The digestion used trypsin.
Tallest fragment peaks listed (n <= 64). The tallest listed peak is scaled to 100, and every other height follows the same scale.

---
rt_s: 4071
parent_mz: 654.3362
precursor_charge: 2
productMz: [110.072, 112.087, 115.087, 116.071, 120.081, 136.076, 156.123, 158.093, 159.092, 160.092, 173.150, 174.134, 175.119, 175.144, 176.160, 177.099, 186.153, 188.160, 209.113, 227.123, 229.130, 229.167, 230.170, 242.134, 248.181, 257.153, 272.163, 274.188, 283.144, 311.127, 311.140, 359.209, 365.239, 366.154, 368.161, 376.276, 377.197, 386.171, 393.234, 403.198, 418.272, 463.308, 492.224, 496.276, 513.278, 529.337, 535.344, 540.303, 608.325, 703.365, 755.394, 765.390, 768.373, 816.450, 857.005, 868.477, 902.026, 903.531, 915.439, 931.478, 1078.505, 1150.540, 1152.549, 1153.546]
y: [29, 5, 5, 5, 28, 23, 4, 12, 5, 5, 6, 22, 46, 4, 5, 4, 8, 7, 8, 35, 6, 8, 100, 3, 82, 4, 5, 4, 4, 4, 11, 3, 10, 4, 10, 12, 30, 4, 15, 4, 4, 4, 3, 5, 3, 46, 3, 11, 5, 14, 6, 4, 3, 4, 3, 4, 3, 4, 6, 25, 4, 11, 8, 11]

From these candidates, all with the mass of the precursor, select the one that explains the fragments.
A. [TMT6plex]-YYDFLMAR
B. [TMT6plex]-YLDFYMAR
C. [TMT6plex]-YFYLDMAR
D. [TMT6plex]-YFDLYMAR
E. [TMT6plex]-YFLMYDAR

C fits best. The b and y ion matches total 5 for A, 5 for B, 10 for C, 7 for D and 5 for E.

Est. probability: 0.99
Peak annotations: 175.119 = y1, 377.197 = y3, 492.224 = y4, 768.373 = y6, 915.439 = y7, 393.234 = b1, 540.303 = b2, 703.365 = b3, 816.450 = b4, 931.478 = b5, 158.093 = y1-17, 229.130 = y2-17, 365.239 = a1, 112.087 = immonium R-17, 120.081 = immonium F, 136.076 = immonium Y, 230.170 = tag ion